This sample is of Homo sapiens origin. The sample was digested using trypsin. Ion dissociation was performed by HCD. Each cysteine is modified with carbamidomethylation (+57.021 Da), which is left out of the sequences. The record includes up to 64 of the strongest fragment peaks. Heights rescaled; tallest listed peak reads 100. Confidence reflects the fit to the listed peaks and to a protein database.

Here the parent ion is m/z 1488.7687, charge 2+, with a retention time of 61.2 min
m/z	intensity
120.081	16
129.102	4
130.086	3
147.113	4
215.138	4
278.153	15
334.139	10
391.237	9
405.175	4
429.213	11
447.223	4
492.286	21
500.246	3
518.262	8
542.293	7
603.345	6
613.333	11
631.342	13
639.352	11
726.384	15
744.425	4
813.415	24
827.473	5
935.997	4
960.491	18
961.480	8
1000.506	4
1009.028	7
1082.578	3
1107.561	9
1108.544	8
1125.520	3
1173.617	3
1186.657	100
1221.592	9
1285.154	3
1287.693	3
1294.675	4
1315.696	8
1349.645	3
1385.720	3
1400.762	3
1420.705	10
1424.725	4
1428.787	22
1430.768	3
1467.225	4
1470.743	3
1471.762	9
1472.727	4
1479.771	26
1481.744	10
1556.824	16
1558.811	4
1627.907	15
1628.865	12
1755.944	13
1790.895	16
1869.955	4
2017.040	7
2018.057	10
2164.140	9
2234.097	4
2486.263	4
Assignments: y1 +K 147.113 | y2 +M 278.153 | y3 +L 391.237 | y4 +T 492.286 | y5 +F 639.352 | y6 +S 726.384 | y7 +S 813.415 | y8 +F 960.491 | y9 +F 1107.561 | y10 +N 1221.592 | y11 +Q 1349.645 | y12 +A 1420.705 | y15 +EIQ 1790.895 | y20 2+ 1173.617 | b3 +EGF 334.139 | b4 +L 447.223 | b6 +LA 631.342 | b7 +L 744.425 | b11 1186.657 | b12 +E 1315.696 | b13 +I 1428.787 | b14 +Q 1556.824 | b15 +A 1627.907 | b16 +Q 1755.944 | b17 +N 1869.955 | b18 +F 2017.040 | b18 2+ 1009.028 | b19 +F 2164.140 | b19 2+ 1082.578 | y1-H2O 129.102 | y1-NH3 130.086 | y19-NH3 2+ 1108.544 | b4-H2O 429.213 | b5-H2O 542.293 | b6-H2O 613.333 | b8-H2O 827.473 | b18-NH3 2+ 1000.506 | b20-NH3 2234.097 | b23-NH3 2+ 1285.154 | a6 603.345 | parent-H2O 2+ 1479.771 | LT internal 215.138 | immonium F 120.081 | b18 isotope 2018.057
Candidate sequences: {"EGFLLALTQGREIQAQNFFSSFTLMK": "98%"}
Elemental formula: C136H210N34O39S
Mass error: +0.4 ppm
Share of listed intensity explained: 84%
Backbone bonds with an ion: 19 of 25
From protein: N-acetyl-D-glucosamine kinase (NAGK, Q9UJ70)